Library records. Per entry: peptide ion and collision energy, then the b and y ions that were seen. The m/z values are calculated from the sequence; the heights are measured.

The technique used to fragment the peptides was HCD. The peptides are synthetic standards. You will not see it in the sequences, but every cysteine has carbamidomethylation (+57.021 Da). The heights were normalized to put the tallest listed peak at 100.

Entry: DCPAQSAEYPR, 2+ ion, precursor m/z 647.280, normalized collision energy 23
175.119	1	y1
272.172	7	y2
276.065	33	b2
373.118	1	b3
425.706	1	y7²⁺
435.235	6	y3
444.155	5	b4
509.751	100	y9²⁺
564.278	4	y4
572.213	4	b5
589.767	4	y10²⁺
635.315	6	y5
659.245	2	b6
722.347	17	y6
730.282	1	b7
850.405	11	y7
859.325	2	b8
921.442	5	y8
1018.495	53	y9
1022.388	2	b9

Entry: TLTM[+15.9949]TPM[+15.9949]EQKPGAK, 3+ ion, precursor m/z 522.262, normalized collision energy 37
147.113	18	y1
215.139	50	b2
218.150	11	y2
275.171	13	y3
316.187	5	b3
372.224	100	y4
452.731	3	y8²⁺
500.319	27	y5
501.258	95	y9²⁺
551.782	27	y10²⁺
625.299	10	y11²⁺
628.378	14	y6
675.823	11	y12²⁺
757.420	28	y7
904.456	8	y8
1001.508	58	y9
1102.556	17	y10

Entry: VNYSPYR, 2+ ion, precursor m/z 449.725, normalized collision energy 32
175.119	20	y1
214.119	38	b2
261.637	1	y4²⁺
338.182	4	y2
377.182	3	b3
400.190	1	y6²⁺
435.235	66	y3
522.267	55	y4
685.330	100	y5
799.373	62	y6

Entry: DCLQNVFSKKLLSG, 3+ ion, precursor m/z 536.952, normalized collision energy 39
163.071	46	y2
276.065	100	b2
276.155	10	y3
366.734	6	y7²⁺
389.149	11	b3
389.239	2	y4
440.269	17	y8²⁺
489.803	9	y9²⁺
517.208	5	b4
517.334	27	y5
546.824	15	y10²⁺
610.854	13	y11²⁺
631.250	6	b5
645.429	15	y6
667.396	12	y12²⁺
730.319	3	b6
732.461	26	y7
747.411	2	y13²⁺
879.530	29	y8
978.598	6	y9
1092.641	8	y10

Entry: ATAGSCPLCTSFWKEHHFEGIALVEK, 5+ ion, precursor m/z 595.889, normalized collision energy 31
147.113	23	y1
173.092	33	b2
244.129	2	b3
276.155	19	y2
301.151	11	b4
375.224	11	y3
388.183	9	b5
488.308	7	y4
548.213	25	b6
559.345	11	y5
571.814	20	y10²⁺
623.993	4	y15³⁺
640.343	11	y11²⁺
653.004	9	y16³⁺
686.686	22	y17³⁺
704.865	7	y12²⁺
729.451	11	y7
740.030	100	y18³⁺
758.350	4	b8
768.912	12	y13²⁺
777.725	19	y19³⁺
810.075	77	y20³⁺
858.493	11	y8
861.952	12	y14²⁺
863.419	8	y21³⁺
911.437	4	y23³⁺
935.486	7	y15²⁺
979.002	12	y16²⁺
1005.562	17	y9
1029.526	13	y17²⁺
1109.541	12	y18²⁺
1142.620	5	y10
1166.083	3	y19²⁺
1214.609	2	y20²⁺

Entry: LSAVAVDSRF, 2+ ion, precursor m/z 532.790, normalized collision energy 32
166.086	1	y1
201.123	12	b2
272.160	14	b3
312.161	1	y5²⁺
322.187	1	y2
347.680	1	y6²⁺
371.229	4	b4
409.219	44	y3
442.266	2	b5
476.248	1	y9²⁺
524.246	21	y4
623.315	33	y5
694.352	100	y6
793.420	31	y7
864.457	35	y8
899.495	1	b9
951.489	26	y9